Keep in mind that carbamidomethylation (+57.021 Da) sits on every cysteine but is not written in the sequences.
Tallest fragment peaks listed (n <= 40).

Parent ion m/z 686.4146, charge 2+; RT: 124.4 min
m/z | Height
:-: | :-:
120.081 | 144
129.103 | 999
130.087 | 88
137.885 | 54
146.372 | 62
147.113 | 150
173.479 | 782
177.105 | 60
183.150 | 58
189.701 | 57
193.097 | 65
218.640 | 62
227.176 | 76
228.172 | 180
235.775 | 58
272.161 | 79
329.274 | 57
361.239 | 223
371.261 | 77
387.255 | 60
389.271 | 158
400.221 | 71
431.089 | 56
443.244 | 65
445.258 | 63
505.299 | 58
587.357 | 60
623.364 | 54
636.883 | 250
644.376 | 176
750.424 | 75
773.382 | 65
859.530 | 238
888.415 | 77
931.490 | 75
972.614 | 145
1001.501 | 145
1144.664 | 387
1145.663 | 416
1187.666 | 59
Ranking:
#1 VKGDLGALLSATVK (90%)
Precursor mass error: +1.0 ppm | Backbone bonds with an ion: 6 of 13 | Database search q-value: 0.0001 | Protein match: Uncharacterized protein (DVU_0133, Q72FT0) | Position in protein: 109-122 | Neutral mass: 1370.815 Da | Order not shown by the fragments: G3-D4, G6-L9, S10-V13
Assignments:
- 147.113: y1
- 505.299: y5
- 859.530: y9
- 972.614: y10
- 1144.664: y12
- 636.883: y13^2
- 228.172: b2
- 400.221: b4
- 129.103: y1-18
- 130.087: y1-17
- 272.161: internal LSA
- 1145.663: y12 iso1

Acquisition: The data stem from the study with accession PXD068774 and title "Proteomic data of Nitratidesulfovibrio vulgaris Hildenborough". Organism of origin: Nitratidesulfovibrio vulgaris str. Hildenborough. Digested with trypsin. Acquired on Orbitrap Fusion with HCD.